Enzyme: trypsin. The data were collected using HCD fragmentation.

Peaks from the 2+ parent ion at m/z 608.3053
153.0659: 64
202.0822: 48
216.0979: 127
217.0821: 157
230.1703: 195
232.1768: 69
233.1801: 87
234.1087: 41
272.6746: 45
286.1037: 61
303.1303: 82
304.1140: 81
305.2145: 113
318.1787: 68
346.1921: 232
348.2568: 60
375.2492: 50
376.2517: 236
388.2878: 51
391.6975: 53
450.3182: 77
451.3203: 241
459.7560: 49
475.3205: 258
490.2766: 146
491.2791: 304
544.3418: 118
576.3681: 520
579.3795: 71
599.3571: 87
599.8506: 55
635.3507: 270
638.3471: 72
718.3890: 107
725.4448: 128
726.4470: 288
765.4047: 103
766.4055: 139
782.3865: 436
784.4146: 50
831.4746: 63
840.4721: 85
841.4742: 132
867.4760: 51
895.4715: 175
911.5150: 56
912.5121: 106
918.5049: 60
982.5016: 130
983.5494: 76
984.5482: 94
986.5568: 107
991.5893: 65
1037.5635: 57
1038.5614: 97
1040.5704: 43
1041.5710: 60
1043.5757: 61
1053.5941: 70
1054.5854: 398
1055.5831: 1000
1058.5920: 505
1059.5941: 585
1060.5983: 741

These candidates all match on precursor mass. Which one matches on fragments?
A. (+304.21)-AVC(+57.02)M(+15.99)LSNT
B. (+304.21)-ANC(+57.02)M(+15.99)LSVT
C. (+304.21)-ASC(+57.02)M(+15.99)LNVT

The answer is A. Per candidate, the matched b and y ions number 7 for A, 1 for B and 1 for C.

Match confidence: 99%
Fragment ions:
* 216.0979 = y2-H2O
* 217.0821 = y2-NH3
* 234.1087 = y2
* 303.1303 = y3-H2O
* 304.1140 = y3-NH3
* 305.2145 = intact tag
* 348.2568 = a1
* 376.2517 = b1
* 475.3205 = b2
* 635.3507 = b3
* 718.3890 = b4-CH4SO
* 782.3865 = b4
* 831.4746 = b5-CH4SO
* 867.4760 = a5
* 895.4715 = b5
* 918.5049 = b6-CH4SO
* 982.5016 = b6